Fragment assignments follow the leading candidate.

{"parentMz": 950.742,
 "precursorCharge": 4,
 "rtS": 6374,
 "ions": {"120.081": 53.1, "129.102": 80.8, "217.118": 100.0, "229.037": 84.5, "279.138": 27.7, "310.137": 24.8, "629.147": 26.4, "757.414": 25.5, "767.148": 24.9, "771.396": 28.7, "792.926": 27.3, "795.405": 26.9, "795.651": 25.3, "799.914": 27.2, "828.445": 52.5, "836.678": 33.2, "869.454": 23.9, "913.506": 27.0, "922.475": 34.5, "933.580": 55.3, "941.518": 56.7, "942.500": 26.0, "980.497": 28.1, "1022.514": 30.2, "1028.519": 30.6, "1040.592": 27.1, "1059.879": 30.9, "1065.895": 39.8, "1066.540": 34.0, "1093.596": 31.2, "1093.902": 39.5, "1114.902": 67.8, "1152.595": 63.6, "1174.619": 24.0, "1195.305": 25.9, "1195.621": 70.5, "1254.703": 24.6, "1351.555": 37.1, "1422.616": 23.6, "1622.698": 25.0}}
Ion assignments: 217.118 [y2 +TP], 1195.621 [y32^3], 757.414 [b7], 828.445 [b8 +A], 941.518 [b9 +L], 1040.592 [b10 +V], 1254.703 [b12 +DV], 1065.895 [b29^3], 1114.902 [b30^3 +F], 1152.595 [b31^3 +L], 1195.305 [b32^3 +Q], 1022.514 [y18-17^2], 120.081 [imm(F)]
Best hit: KSLADELALVDVLEDKLKGEMM[Oxidation]DLQHGSLFLQTP [uncertain, 45%] / KSLADELALVDVLEDKLKGEM[Oxidation]MDLQHGSLFLQTP [uncertain, 45%]
Source protein: L-lactate dehydrogenase B chain (LDHB, P07195)
Measured neutral mass: 3798.939 Da

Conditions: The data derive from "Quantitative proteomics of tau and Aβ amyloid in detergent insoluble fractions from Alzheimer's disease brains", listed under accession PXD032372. The sample derives from Homo sapiens. Sample conditions: material: frontal cortex; clinical group: Alzheimer's disease. Proteins were cut into peptides with Lys-N. Note that the data were acquired on Orbitrap Eclipse with HCD fragmentation.